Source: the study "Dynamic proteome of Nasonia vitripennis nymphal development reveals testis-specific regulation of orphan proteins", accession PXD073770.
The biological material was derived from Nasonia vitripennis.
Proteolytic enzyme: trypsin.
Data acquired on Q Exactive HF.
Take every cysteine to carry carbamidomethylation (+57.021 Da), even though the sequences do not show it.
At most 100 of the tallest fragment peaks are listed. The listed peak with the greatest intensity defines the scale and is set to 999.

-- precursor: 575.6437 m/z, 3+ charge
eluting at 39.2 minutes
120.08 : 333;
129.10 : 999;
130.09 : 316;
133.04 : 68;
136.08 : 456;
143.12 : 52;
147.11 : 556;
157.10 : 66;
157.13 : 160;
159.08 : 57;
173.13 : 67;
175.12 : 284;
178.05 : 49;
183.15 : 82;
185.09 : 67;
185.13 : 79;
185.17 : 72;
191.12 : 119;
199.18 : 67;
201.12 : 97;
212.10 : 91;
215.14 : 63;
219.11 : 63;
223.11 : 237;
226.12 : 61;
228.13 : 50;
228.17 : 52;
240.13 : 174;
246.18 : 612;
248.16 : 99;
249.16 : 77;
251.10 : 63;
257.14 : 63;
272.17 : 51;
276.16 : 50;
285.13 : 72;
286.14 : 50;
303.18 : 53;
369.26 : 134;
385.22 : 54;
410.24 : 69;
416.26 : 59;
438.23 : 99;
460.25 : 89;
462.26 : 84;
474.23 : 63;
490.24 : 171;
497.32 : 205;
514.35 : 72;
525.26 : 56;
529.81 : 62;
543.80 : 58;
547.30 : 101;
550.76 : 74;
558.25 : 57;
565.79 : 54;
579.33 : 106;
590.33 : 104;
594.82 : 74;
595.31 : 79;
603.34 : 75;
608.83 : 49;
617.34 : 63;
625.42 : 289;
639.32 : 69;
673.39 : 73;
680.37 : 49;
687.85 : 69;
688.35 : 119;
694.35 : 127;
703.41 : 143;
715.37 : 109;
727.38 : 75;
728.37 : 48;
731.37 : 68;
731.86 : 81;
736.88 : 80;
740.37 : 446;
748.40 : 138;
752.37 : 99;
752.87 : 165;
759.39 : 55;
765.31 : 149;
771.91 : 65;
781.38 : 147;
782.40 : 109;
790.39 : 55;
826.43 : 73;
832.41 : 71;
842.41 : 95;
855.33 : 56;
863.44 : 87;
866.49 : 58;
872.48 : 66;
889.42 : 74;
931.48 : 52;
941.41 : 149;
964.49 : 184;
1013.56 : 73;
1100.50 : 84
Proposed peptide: RLVQKPNSYFMDVK (secure)
Modified residues: none; Chemical formula: C78H125N21O21S; Precursor mass error: +0.8 ppm; Share of listed intensity explained: 44%; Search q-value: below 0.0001; Source protein: 40S ribosomal protein S27 (A0A7M7ISK7); Location: 23-36
Fragment assignments: y1 147.11, y2 246.18, y5 639.32, y7 889.42, y9 1100.50, y9++ 550.76, y12++ 728.37, b3 369.26, b4 497.32, b4++ 249.16, b5 625.42, b9++ 543.80, b10++ 617.34, b12++ 740.37, y1-H2O 129.10, y1-NH3 130.09, y2-H2O 228.17, y4-H2O 474.23, b7-NH3++ 410.24, b10-NH3++ 608.83, b12-H2O++ 731.37, b12-NH3++ 731.86, imm(F) 120.08, imm(Y) 136.08